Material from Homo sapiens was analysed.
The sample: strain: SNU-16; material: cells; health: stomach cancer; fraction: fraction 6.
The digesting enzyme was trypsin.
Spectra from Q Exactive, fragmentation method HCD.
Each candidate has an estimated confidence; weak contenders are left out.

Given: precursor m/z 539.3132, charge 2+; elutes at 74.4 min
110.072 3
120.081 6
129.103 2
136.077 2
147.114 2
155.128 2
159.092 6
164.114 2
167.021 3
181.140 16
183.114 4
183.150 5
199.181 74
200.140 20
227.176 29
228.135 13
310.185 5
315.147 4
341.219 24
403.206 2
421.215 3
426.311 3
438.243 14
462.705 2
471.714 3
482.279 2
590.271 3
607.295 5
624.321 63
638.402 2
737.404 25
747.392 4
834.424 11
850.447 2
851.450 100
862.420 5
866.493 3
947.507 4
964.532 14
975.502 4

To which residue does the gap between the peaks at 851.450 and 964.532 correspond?
It works out to 113.082, which fits leucine or isoleucine (L/I) (residue mass 113.084).

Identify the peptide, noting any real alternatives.
1. LLNIWQER[Label:13C(6)]: 99%

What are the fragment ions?
159.092 W immonium | 164.114 y1-NH3 | 181.140 y1 | 199.181 a2 | 200.140 internal-LN-CO | 227.176 b2 | 228.135 internal-LN | 310.185 y2 | 315.147 internal-WQ | 341.219 b3 | 421.215 y3-NH3 | 438.243 y3 | 607.295 y4-NH3 | 624.321 y4 | 737.404 y5 | 834.424 y6-NH3 | 851.450 y6 | 947.507 y7-NH3 | 964.532 y7

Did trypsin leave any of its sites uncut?
No missed sites.

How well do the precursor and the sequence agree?
Expected m/z 539.3110; deviation +4.1 ppm.

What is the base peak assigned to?
m/z 851.450 is identified as y6, representing the last 6 residues (NIWQER), charge 1+.

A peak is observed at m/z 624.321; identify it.
m/z 624.321 corresponds to y4, i.e. the last 4 residues (WQER), charge 1+.